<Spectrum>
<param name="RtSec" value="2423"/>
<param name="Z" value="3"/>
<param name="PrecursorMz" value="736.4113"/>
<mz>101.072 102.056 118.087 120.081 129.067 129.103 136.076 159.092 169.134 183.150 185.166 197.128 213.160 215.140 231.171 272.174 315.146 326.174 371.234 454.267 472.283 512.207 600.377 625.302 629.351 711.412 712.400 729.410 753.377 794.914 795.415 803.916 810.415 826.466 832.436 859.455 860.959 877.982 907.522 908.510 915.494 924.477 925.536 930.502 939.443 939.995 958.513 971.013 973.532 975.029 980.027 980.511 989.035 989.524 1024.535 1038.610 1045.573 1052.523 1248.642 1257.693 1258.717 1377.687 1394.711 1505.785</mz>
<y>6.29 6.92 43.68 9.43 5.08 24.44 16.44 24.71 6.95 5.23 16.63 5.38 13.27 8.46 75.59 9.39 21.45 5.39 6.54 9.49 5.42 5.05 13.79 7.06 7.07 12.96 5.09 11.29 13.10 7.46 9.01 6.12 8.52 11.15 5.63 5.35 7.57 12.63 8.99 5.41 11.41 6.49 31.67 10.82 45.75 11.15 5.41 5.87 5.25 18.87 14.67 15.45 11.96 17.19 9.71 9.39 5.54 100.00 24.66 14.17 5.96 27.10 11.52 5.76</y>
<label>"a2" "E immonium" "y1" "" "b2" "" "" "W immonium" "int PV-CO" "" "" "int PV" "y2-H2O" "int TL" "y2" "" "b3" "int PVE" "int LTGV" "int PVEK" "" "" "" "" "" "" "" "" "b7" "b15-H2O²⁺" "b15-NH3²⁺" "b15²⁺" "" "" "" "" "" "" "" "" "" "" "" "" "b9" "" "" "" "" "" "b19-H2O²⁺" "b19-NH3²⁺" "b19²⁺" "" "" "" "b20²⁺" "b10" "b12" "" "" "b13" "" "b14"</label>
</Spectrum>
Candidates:
1. GAWLSTHGELPVEKTLTGVLV, 99%
Molecular formula: C101H163N25O30
Monoisotopic mass: 2206.1998 Da
Precursor mass error: +5.6 ppm
Explained intensity: 57%
Backbone bonds with an ion: 11 of 20
From protein: sulfate adenylyltransferase (SAMN02745219_03055, A0A1M6L4S9)
Peptide ends: one end was not made by the enzyme

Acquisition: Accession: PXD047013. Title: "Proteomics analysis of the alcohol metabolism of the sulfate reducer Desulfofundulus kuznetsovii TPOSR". The specimen is from Desulfofundulus sp. TPOSR. Experimental condition: strain: TPOSR (DSM 110707); genome: GCF_011393055.1; material: cells; treatment: lactate (20 mM) as electron donor; time: mid-exponential phase. Digestion was done with trypsin. Instrument used: Orbitrap Exploris 480. Fragmentation used: HCD.